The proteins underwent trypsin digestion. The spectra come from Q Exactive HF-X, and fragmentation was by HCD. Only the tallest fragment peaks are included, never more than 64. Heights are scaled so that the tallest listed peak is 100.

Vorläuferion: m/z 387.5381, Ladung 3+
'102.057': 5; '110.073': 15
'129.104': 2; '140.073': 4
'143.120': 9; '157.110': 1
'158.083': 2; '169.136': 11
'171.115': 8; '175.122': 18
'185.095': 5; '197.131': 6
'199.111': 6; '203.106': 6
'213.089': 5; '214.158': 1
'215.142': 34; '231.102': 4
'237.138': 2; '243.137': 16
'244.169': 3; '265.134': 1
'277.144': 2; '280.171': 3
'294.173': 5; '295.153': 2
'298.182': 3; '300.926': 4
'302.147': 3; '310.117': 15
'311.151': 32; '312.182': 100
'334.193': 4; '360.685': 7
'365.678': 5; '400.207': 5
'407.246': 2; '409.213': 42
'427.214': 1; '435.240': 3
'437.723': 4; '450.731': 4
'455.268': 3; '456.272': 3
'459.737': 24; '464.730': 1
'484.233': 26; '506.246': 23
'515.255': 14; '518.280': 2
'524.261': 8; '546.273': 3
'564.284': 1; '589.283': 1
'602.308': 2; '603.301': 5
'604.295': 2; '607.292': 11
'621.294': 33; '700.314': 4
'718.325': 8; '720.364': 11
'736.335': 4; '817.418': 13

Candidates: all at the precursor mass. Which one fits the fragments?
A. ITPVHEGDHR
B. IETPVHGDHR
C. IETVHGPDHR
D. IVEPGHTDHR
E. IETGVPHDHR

B fits best. b and y ions that find a matching peak: 5 for A, 12 for B, 8 for C, 3 for D and 7 for E.

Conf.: 99%
What each peak is:
102.057,imm. E
110.073,imm. H
157.110,y1-H2O
169.136,internal PV-CO
171.115,internal TP-CO
175.122,y1
197.131,internal PV
199.111,internal TP
203.106,internal ET-CO
213.089,internal ET-H2O
215.142,a2
231.102,internal ET
237.138,internal VH
243.137,b2
280.171,internal TPV-H2O
294.173,y2-H2O
295.153,y2-NH3
298.182,internal TPV
302.147,y5-H2O++
310.117,internal HGD
311.151,y5++
312.182,y2
334.193,internal PVH
360.685,y6++
400.207,y7-H2O++
409.213,y7++
427.214,y3
435.240,internal TPVH
450.731,y8-H2O++
459.737,y8++
484.233,y4
506.246,internal PVHGD
515.255,y9-H2O++
524.261,y9++
621.294,y5
720.364,y6
817.418,y7